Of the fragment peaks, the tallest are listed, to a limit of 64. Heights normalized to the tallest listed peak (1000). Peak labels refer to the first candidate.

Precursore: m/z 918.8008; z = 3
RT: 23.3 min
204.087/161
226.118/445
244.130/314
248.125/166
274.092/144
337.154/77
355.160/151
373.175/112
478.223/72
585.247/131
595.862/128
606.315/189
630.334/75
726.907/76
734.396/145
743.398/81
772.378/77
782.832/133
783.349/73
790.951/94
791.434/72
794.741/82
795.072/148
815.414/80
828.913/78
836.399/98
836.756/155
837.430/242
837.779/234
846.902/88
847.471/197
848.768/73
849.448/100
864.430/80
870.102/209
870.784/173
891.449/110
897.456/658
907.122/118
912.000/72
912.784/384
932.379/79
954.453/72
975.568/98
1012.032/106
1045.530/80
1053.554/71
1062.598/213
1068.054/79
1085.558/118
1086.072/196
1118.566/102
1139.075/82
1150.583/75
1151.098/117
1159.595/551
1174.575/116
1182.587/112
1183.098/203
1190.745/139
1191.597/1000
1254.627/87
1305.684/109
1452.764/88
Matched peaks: y2 at 248.125; y4 at 478.223; y5 at 606.315; y6 at 734.396; y8 at 975.568; y9 at 1062.598; y10++ at 595.862; y12++ at 726.907; y13++ at 790.951; y15++ at 912.000; y18++ at 1085.558; y20++ at 1191.597; y20+++ at 794.741; b3 at 373.175; b5 at 585.247; b8 at 932.379; b13++ at 782.832; b14++ at 846.902; b16++ at 954.453; b19++ at 1139.075; y20-H2O++ at 1182.587; y20-NH3++ at 1183.098; b3-H2O at 355.160; prec-H2O+++ at 912.784; y20+++ iso1 at 795.072
Hits:
1. [Acetyl]-SDKPDM[Oxidation]AEIEKFDKSKLKKTETQ | 0.95
Modified residues: acetylation on the N-terminus and oxidation on M6 | Formula: C118H196N30O43S | Error: +0.5 ppm | Explained intensity: 41% | Protein: Thymosin beta-4 (TMSB4X, P62328) | Location: 2-24 | Measured neutral mass: 2753.381 Da | Stretches of unproven order: S1-K3, P4-D5, M6-E8, I9-E10, F12-D13, T20-E21, T22-Q23

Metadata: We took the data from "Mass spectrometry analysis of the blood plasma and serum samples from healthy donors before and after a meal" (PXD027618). The sample was taken from Homo sapiens. Healthy donors gave serum before a meal and 3, 5, 7 and 9 h after a meal to follow how microbiota-derived (non-human) peptides in the bloodstream change over time after food intake. Serum peptidomes were searched against a combined human and human-microbiota protein database. Conditions of this sample: material: blood serum; clinical group: healthy; extract: endogenous peptides (below 10 kDa ultrafiltrate, C18 desalted). The peptides under study were measured in the absence of a protease digestion step. Recorded on Q Exactive HF.